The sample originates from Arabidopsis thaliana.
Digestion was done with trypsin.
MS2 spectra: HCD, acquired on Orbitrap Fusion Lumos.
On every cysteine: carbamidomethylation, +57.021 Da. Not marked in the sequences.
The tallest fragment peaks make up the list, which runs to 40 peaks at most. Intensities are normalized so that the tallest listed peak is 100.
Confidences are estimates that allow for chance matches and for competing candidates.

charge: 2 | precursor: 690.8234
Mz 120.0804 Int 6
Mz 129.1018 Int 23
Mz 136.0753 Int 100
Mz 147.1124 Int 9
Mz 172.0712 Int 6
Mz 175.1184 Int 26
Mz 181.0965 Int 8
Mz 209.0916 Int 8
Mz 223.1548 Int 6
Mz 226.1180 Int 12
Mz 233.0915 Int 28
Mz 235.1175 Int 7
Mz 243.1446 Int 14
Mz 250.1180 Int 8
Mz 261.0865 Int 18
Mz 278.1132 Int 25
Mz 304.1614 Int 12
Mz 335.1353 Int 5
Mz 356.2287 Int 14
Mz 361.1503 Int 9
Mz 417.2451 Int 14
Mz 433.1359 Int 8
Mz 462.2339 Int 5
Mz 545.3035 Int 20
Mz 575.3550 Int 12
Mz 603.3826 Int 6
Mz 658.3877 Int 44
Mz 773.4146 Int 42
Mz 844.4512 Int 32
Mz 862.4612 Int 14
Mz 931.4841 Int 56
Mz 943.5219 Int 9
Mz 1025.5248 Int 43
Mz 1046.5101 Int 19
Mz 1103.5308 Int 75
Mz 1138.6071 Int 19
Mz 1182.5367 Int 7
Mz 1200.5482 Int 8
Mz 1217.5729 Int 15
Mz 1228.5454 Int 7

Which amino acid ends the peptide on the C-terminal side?
R, that is, arginine.

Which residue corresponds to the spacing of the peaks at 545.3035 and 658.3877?
The interval measures 113.0842 and matches leucine or isoleucine (L/I), residue mass 113.0841.

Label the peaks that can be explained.
  136.0753 Y immonium
  172.0712 internal NG
  175.1184 y1
  250.1180 a2
  261.0865 b2-NH3
  278.1132 b2
  304.1614 y2
  335.1353 b3
  417.2451 y3
  433.1359 b4-NH3
  545.3035 y4
  658.3877 y5
  773.4146 y6
  844.4512 y7
  931.4841 y8
  1046.5101 y9
  1103.5308 y10
  1200.5482 y11-NH3
  1217.5729 y11

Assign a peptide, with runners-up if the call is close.
YNGDSADLQLER
ID confidence: confident

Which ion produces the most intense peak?
The identity of the m/z 136.0753 peak is Y immonium: the immonium ion of tyrosine.

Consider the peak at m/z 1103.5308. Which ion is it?
m/z 1103.5308 is labelled y10, which refers to the last 10 residues (GDSADLQLER), charge 1+.